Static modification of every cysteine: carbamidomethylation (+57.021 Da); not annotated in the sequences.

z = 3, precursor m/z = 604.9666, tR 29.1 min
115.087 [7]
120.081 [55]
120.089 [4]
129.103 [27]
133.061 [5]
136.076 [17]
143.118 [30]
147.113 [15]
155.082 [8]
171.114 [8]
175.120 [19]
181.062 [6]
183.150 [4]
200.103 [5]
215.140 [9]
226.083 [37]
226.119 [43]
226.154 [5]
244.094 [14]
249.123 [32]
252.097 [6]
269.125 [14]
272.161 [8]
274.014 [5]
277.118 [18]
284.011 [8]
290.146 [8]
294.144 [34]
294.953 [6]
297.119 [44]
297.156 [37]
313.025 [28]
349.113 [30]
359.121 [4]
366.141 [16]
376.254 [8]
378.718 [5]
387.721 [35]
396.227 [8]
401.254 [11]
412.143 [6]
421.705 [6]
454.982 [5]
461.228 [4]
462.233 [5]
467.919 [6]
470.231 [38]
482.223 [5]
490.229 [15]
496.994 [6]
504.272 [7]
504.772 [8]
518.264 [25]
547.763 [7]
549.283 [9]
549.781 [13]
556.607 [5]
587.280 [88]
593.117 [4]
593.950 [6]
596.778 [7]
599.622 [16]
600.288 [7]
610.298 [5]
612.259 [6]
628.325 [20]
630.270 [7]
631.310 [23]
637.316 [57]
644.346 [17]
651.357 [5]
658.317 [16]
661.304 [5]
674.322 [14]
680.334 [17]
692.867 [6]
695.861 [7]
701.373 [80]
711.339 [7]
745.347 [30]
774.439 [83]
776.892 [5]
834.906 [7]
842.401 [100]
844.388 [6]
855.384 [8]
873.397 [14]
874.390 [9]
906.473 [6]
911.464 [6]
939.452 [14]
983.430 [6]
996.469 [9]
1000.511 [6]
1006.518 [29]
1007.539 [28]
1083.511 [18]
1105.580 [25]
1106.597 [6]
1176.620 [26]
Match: (pyro)-QNADPQAVTMPATETKK, probability 99%
Modified residues: cyclisation to pyroglutamate on the N-terminus
Chemical formula: C76H125N21O28S
Calculated mass: 1811.8724 Da
Share of listed intensity explained: 31%
Bonds covered: 9 of 16
Protein match: Melanoma-associated antigen D2 (MAGED2, Q9UNF1)
Organism: Homo sapiens
Fragment matches:
| m/z | ion |
|---|---|
| 774.439 | y7 |
| 701.373 | y13++ |
| 297.119 | b3 |
| 226.083 | b2 |
| 297.156 | internal PQA |
| 387.721 | y7++ |
| 1006.518 | y9 |
| 129.103 | y1-H2O |
| 1176.620 | y11 |
| 1105.580 | y10 |
| 628.325 | internal PATETK |
| 644.346 | y12-NH3++ |
| 147.113 | y1 |
| 269.125 | a3 |
| 376.254 | y3 |
| 396.227 | internal PQAV |
| 272.161 | internal AVT |
| 412.143 | b4 |
| 692.867 | y13-NH3++ |
| 378.718 | y7-H2O++ |

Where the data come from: Sample from Homo sapiens. Peptides were generated by digestion with trypsin. The data were collected using HCD fragmentation.